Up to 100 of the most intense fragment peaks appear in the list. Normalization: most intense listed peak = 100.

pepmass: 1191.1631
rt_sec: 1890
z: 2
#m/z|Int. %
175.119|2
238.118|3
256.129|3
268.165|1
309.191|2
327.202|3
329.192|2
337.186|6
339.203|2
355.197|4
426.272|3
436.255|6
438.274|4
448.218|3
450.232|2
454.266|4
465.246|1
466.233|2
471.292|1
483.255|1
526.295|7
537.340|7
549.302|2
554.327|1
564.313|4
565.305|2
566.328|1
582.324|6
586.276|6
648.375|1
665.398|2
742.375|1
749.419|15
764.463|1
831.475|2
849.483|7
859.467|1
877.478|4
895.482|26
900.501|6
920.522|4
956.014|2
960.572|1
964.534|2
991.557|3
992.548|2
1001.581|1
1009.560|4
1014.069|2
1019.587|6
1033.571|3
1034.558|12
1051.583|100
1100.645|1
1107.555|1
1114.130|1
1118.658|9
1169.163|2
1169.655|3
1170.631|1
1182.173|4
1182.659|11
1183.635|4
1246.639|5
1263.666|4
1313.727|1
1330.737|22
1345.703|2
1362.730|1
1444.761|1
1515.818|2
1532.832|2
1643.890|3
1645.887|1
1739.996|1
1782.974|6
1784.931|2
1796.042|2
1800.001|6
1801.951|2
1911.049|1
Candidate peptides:
#1 GPTVVQPGIAVVPDPVLRPC[Carbamidomethyl]PGR [99%]
Error: +2.8 ppm; Matched intensity: 69%; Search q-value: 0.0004; Precursor neutral mass: 2380.312 Da; Residues the ladder does not order: G1-P2, P7-I9, P13-D14, P15-L17, P19-C20, P21-G22
Fragment ions: 175.119: y1, 238.118: b3-18, 256.129: b3, 268.165: internal-PGI, 327.202: a4, 329.192: y3, 337.186: b4-18, 339.203: internal-PGIA, 355.197: b4, 426.272: a5, 436.255: b5-18, 438.274: internal-PGIAV, 454.266: b5, 537.340: internal-PGIAVV, 554.327: a6, 564.313: b6-18, 582.324: b6, 586.276: y5, 742.375: y6, 831.475: b9-18, 849.483: b9, 900.501: y17^2, 920.522: b10, 956.014: y18-17^2, 964.534: y18^2, 1001.581: b11-18, 1014.069: y19^2, 1019.587: b11, 1034.558: y9-17, 1051.583: y9, 1100.645: b12-18, 1114.130: y21^2, 1118.658: b12, 1246.639: y11-17, 1263.666: y11, 1330.737: b14, 1345.703: y12-17, 1362.730: y12, 1444.761: y13-17, 1515.818: y14-17, 1532.832: y14, 1782.974: y17-17, 1796.042: b18, 1800.001: y17

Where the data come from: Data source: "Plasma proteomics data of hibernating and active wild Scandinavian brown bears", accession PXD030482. The specimen is from Ursus arctos arctos. Sample conditions: material: blood plasma (EDTA); extract: 50K MWCO filter permeate. Protein digestion was performed with trypsin. Spectra were acquired by HCD fragmentation; the instrument was Q Exactive HF.